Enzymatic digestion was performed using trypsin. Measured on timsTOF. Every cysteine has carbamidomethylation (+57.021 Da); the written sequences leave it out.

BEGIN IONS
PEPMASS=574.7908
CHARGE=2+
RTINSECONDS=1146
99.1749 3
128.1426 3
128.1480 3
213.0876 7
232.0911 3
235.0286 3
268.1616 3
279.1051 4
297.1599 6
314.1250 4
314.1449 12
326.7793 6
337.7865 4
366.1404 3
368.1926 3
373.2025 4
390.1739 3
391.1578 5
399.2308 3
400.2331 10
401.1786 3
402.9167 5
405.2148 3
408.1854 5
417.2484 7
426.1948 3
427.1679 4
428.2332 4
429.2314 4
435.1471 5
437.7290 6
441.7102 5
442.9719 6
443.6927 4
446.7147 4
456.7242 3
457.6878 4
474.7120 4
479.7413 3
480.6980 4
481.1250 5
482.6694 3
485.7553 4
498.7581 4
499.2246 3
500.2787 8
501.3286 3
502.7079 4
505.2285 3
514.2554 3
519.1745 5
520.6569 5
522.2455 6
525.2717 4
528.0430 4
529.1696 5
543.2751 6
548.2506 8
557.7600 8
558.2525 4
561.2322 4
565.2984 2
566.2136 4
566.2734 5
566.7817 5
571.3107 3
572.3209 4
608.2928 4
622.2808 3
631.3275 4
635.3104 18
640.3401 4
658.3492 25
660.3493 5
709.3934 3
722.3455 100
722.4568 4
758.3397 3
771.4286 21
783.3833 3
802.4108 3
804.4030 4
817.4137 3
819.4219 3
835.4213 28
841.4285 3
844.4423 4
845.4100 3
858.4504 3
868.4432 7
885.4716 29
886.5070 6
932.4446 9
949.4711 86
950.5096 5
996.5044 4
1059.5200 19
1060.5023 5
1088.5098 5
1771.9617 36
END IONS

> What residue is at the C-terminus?
R, that is, arginine.

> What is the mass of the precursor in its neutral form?
1147.567 Da. Working: subtract the proton mass 1.00728 from the m/z, then multiply by 2.

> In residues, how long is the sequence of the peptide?
10 residues in total.

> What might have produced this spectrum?
1. AQNLSAM(ox)EIR 99%

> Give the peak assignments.
314.1449 b3 | 399.2308 y3-H2O | 417.2484 y3 | 500.2787 y4-CH4SO | 514.2554 b5 | 566.2734 p-NH3 2+ | 635.3104 y5 | 658.3492 y6-CH4SO | 722.3455 y6 | 771.4286 y7-CH4SO | 817.4137 y7-H2O | 835.4213 y7 | 885.4716 y8-CH4SO | 932.4446 y8-NH3 | 949.4711 y8 | 1059.5200 y9-H2O | 1060.5023 y9-NH3

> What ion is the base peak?
The peak at m/z 722.3455 comes from y6, that is, the last 6 residues (SAMEIR), charge 1+.

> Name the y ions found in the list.
y3, y5, y6, y7 and y8.

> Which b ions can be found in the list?
b3 and b5.